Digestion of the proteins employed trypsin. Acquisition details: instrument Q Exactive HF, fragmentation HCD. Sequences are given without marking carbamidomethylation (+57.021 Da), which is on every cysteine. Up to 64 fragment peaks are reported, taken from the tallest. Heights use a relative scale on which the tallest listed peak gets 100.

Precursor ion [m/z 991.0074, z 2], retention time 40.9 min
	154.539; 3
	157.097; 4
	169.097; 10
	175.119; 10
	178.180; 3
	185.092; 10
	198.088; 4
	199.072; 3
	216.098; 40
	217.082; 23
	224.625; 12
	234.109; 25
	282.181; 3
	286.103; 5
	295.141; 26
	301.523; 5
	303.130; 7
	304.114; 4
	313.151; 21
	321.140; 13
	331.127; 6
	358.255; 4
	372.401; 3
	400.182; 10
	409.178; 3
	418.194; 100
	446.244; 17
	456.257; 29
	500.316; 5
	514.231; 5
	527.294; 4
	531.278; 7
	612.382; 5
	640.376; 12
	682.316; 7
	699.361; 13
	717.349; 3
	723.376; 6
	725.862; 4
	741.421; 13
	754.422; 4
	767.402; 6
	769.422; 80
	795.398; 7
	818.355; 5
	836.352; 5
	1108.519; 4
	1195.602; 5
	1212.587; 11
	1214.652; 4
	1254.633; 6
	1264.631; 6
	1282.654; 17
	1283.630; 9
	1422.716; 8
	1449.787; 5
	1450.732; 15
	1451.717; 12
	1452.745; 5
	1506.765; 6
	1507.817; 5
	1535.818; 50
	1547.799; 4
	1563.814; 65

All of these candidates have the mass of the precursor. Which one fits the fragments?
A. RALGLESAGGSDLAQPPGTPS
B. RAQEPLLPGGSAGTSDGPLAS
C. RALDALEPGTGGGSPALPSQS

C, that is, RALDALEPGTGGGSPALPSQS.

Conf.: 99%
Interpreted peaks: SP-CO internal (157.097); PA internal (169.097); SP internal (185.092); y2-H2O (216.098); y2-NH3 (217.082); y2 (234.109); PAL internal (282.181); PSQ-H2O internal (295.141); y3-H2O (303.130); y3-NH3 (304.114); PSQ internal (313.151); y3 (321.140); y4-H2O (400.182); y4 (418.194); b4 (456.257); b5 (527.294); y5 (531.278); a6 (612.382); b6 (640.376); y7 (699.361); b16-NH3^2 (717.349); b16^2 (725.862); a7 (741.421); b7 (769.422); b13 (1195.602); y14 (1212.587); b14-H2O (1264.631); b16 (1450.732); a17 (1535.818); b17 (1563.814)